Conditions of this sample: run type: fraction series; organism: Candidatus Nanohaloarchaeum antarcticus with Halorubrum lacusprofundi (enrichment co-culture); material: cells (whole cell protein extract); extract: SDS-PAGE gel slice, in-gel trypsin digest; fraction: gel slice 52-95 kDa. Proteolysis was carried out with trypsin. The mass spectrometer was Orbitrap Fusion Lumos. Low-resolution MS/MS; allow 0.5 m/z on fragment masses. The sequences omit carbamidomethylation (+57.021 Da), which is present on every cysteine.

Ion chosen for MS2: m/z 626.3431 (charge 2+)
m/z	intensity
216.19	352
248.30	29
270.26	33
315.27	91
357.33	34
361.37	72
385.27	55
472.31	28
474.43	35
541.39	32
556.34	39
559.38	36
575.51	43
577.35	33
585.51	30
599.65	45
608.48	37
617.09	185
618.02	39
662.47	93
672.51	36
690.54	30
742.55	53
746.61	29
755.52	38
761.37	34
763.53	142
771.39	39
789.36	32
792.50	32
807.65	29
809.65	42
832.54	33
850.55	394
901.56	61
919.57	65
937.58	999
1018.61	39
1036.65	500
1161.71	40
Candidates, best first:
- TNVSSTSTILTK (confidence 99%)
Modifications: none
Monoisotopic mass: 1250.6718 Da
Precursor mass error: -0.1 ppm
Bond coverage: 9 of 11
Observed mass: 1250.672 Da
Residues whose order the peaks leave open: T1-N2, T11-K12
Marked peaks: b2 at 216.19, y2 at 248.30, b3 at 315.27, y3 at 361.37, b4-NH3 at 385.27, b5-NH3 at 472.31, y4 at 474.43, y5 at 575.51, parent-H2O^2 at 617.09, y6 at 662.47, b8-NH3 at 761.37, y7 at 763.53, y8-H2O at 832.54, y8 at 850.55, y9-H2O at 919.57, y9 at 937.58, y10-H2O at 1018.61, y10 at 1036.65